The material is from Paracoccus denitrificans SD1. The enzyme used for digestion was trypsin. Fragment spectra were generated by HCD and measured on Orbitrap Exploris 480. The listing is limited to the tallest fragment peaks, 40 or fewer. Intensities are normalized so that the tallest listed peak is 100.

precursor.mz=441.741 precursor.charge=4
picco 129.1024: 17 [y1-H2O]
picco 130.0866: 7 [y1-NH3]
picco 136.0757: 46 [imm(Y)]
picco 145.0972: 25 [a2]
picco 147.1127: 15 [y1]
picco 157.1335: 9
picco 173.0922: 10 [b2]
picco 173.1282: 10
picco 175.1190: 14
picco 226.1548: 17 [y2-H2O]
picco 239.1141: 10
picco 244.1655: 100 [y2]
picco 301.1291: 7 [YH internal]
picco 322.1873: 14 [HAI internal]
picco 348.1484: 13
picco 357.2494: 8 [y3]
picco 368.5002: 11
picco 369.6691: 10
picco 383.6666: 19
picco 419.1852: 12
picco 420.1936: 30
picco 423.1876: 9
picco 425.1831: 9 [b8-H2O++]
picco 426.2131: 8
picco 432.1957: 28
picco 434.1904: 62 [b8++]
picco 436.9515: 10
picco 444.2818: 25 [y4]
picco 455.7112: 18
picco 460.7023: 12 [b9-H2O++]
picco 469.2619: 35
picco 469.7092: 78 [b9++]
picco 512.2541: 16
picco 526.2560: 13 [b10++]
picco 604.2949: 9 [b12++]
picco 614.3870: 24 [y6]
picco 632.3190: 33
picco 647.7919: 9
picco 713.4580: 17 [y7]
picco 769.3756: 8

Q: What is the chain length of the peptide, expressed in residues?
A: 17 residues in total.

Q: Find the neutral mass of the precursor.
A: 1762.935 Da [(m/z − 1.00728) × 4].

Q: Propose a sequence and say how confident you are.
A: TAYHEAGHAIVGLSLPK (confidence 99%)